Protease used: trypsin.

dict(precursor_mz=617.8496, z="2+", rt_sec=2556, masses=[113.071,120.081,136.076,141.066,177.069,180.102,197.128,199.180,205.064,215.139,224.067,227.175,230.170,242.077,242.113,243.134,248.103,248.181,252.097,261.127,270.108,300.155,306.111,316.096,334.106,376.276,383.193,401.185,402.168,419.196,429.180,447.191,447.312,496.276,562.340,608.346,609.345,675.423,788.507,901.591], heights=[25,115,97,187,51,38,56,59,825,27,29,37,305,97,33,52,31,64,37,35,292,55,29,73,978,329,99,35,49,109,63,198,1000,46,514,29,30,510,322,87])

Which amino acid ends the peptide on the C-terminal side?
That is lysine (K).

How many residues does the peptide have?
It has 9 residues.

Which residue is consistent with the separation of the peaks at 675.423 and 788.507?
Delta = 113.084; match: leucine or isoleucine (L/I) (residue mass 113.084).

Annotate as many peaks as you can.
376.276 (y1); 447.312 (y2); 562.340 (y3); 675.423 (y4); 788.507 (y5); 901.591 (y6); 205.064 (b2); 334.106 (b3); 447.191 (b4); 141.066 (b2-CH4SO); 270.108 (b3-CH4SO); 316.096 (b3-H2O); 383.193 (b4-CH4SO); 429.180 (b4-H2O); 496.276 (b5-CH4SO); 177.069 (a2); 306.111 (a3); 419.196 (a4); 199.180 (II-CO internal); 215.139 (EI-CO internal); 227.175 (II internal); 243.134 (EI internal); 300.155 (GEI internal); 230.170 (intact tag)

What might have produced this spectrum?
M[Oxidation]GEIIIDAK[TMT6plex] [0.99]

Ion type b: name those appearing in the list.
b2, b3 and b4.